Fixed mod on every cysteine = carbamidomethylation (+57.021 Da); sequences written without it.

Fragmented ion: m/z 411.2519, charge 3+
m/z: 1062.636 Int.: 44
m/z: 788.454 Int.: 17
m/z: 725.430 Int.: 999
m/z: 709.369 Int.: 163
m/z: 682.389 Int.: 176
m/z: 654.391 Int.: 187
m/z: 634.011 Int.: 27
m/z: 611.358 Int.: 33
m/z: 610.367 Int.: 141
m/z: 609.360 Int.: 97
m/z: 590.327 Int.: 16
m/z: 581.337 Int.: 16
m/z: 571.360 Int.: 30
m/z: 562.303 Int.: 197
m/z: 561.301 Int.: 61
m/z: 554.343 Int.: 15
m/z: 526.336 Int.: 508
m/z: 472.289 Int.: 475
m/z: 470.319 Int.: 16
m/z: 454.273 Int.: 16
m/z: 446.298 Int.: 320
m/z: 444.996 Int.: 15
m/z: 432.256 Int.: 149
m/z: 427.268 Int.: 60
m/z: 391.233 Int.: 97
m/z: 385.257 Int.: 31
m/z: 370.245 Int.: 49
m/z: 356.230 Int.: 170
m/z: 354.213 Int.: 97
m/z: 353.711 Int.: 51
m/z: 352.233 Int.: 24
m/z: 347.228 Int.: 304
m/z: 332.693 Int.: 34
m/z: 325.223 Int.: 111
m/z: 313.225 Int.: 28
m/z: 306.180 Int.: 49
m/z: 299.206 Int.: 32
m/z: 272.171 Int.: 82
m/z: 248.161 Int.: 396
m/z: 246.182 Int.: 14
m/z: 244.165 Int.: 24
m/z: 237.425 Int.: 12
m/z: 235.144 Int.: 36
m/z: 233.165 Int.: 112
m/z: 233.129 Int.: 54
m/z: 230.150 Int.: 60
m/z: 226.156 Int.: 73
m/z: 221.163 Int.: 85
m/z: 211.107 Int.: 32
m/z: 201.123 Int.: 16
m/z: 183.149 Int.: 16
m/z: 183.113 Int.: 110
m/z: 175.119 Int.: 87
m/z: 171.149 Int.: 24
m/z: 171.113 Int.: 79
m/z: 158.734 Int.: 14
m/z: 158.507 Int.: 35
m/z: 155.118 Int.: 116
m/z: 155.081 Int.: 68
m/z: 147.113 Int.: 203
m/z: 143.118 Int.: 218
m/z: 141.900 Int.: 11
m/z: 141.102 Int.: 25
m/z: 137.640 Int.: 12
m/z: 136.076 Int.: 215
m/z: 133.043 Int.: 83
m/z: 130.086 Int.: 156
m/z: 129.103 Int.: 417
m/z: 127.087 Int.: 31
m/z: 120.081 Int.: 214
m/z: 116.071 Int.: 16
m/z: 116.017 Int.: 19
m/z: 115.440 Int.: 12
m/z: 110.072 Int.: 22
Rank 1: GLKAVGPYVVTK
Estimated confidence: 0.98
Modified residues: none
Calculated monoisotopic mass: 1230.7336 Da
Explained intensity: 43%
Cleavages seen: 9 of 11
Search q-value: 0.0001
Protein: 3-oxoacyl-[acyl-carrier-protein] synthase 1 (fabB, P0A953)
Residues: 125-136
Order not fixed by the main ion series: G1-L2, V5-G6
Fragment ions:
y1	147.11
y2	248.16
y3	347.23
y4	446.30
y5	609.36
y6++	353.71
b2	171.11
b3	299.21
b4	370.25
b6	526.34
y1-H2O	129.10
y1-NH3	130.09
y2-H2O	230.15
y2-NH3++	116.07
b3-H2O++	141.10
b4-H2O	352.23
b5-H2O++	226.16
a2	143.12
internal-LKA	313.23
internal-KAVG	356.23
Y immonium	136.08

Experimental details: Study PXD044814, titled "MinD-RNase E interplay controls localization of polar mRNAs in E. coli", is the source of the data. Sample source (organism): Escherichia coli. Experimental condition: strain: chi1488 (minicell-producing); material: minicells (cell poles); extract: anti-GFP pull-down of MS2-GFP-bound RNA, on-bead tryptic digest. Enzyme: trypsin. MS/MS acquired on Q Exactive Plus. Charge deconvolution was applied to those fragments whose charge was readable.